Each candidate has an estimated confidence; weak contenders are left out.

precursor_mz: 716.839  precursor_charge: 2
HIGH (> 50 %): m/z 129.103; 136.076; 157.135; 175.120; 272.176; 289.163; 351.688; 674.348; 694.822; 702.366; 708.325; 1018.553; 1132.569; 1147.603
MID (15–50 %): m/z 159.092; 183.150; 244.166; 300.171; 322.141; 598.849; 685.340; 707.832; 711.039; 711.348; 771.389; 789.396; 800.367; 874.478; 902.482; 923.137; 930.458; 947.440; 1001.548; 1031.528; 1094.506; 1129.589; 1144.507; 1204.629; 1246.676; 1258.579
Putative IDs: {"TGYFFDQRENR": 0.90}
PTMs: none; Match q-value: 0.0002; Protein match: PUA domain protein (DEACI_1932, A0A8S0W341); Measured neutral mass: 1431.663 Da; Residues the ladder does not order: T1-Y3, F4-D6, Q7-E9
Marked peaks:
  136.076 Imm-Y
  175.120 y1
  289.163 y2
  322.141 b3
  351.688 y5^2+
  685.340 y5-NH3
  702.366 y5
  707.832 parent-H2O^2+
  708.325 parent-NH3^2+
  800.367 y6-NH3
  947.440 y7-NH3
  1094.506 y8-NH3
  1144.507 b9
Probably mixed in: VTKEETTIVEGSGQTAEIKK (3+, m/z 716.72): b8 902.482, y10 1018.553, y11 1147.603, y12 1246.676

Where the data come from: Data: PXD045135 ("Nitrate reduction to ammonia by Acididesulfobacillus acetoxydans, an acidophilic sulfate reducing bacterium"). Organism of origin: Acididesulfobacillus acetoxydans. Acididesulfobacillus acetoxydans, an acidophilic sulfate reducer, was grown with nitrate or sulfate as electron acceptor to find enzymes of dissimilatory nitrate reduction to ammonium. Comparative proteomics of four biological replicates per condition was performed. Recorded for this sample: strain: DSM 29876; material: cells; medium: anoxic basal medium with glycerol and yeast extract; time: mid-exponential phase; treatment: sulfate as electron acceptor (20 mM sulfate). The proteins underwent trypsin digestion. Instrument and fragmentation method: Orbitrap Exploris 480, HCD.